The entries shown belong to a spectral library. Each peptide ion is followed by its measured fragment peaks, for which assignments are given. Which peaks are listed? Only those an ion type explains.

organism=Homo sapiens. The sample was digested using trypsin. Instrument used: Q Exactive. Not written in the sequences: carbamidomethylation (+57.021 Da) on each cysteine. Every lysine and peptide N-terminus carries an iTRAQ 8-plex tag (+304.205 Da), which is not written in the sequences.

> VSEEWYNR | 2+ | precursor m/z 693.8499
112.088 [17] [immonium R-NH3]
136.076 [67] [immonium Y]
158.093 [23] [y1-NH3]
159.092 [58] [immonium W]
175.119 [100] [y1]
272.135 [34] [y2-NH3]
289.163 [18] [y2]
346.125 [21] [internal SEE]
376.283 [25] [a1]
404.278 [91] [b1]
435.198 [20] [y3-NH3]
452.225 [19] [y3]
491.311 [14] [b2]
532.204 [11] [internal SEEW]
620.356 [23] [b3]
621.274 [15] [y4-NH3]
638.305 [72] [y4]
721.404 [12] [a4]
749.400 [49] [b4]
767.347 [39] [y5]
896.387 [12] [y6]
935.477 [19] [b5]
983.422 [98] [y7]
ID confidence: near certain, 99%

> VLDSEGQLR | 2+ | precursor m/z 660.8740
101.071 [12] [immonium Q]
102.055 [14] [immonium E]
112.087 [10] [immonium R-NH3]
158.092 [19] [y1-NH3]
175.119 [79] [y1]
271.176 [22] [y2-NH3]
288.203 [16] [y2]
376.285 [13] [a1]
404.278 [84] [b1]
473.283 [49] [y4]
517.363 [14] [b2]
632.390 [25] [b3]
689.357 [100] [y6]
804.384 [26] [y7]
848.466 [10] [b5]
917.469 [62] [y8]
ID confidence: near certain, 99%

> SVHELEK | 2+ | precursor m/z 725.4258
110.072 [65] [immonium H]
305.209 [29] [intact tag]
364.244 [13] [a1]
366.176 [15] [internal VHE]
379.210 [24] [b4++]
392.241 [100] [b1]
451.314 [72] [y1]
463.313 [32] [a2]
473.301 [32] [b2-H2O]
491.311 [47] [b2]
509.233 [7] [internal HELE]
562.349 [7] [y2-H2O]
580.359 [24] [y2]
600.373 [32] [a3]
628.369 [54] [b3]
693.438 [33] [y3]
729.414 [16] [a4]
757.410 [51] [b4]
822.482 [24] [y4]
870.502 [26] [b5]
959.544 [32] [y5]
999.534 [31] [b6]
1058.614 [12] [y6]
ID confidence: near certain, 99%

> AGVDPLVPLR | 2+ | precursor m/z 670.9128
112.087 [2] [immonium R-NH3]
157.097 [2] [internal GV]
158.093 [4] [y1-NH3]
175.119 [25] [y1]
183.149 [10] [internal PL-CO]
211.144 [12] [internal PL]
271.177 [3] [y2-NH3]
310.212 [3] [internal PLV]
348.253 [2] [a1]
368.229 [21] [y3-NH3]
376.246 [17] [b1]
385.256 [13] [y3]
433.267 [9] [b2]
467.299 [2] [y4-NH3]
484.325 [2] [y4]
504.343 [4] [a3]
532.337 [6] [b3]
647.363 [26] [b4]
677.438 [3] [y6-NH3]
694.461 [100] [y6]
809.489 [2] [y7]
857.500 [4] [b6]
965.577 [6] [y9]
ID confidence: near certain, 99%

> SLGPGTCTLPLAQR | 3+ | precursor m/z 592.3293
101.071 [6] [immonium Q]
133.043 [9] [immonium C(cam)]
158.092 [8] [y1-NH3]
175.119 [40] [y1]
282.181 [6] [internal PLA]
292.680 [9] [y5++]
392.241 [23] [b1]
477.330 [7] [a2]
487.306 [21] [y4]
505.327 [17] [b2]
544.336 [8] [b3-H2O]
562.347 [47] [b3]
567.327 [10] [y5-NH3]
584.352 [100] [y5]
697.438 [12] [y6]
716.421 [12] [b5]
798.483 [15] [y7]
799.473 [10] [b6-H2O]
817.471 [6] [b6]
958.517 [6] [y8]
1060.538 [6] [b8-H2O]
ID confidence: near certain, 99%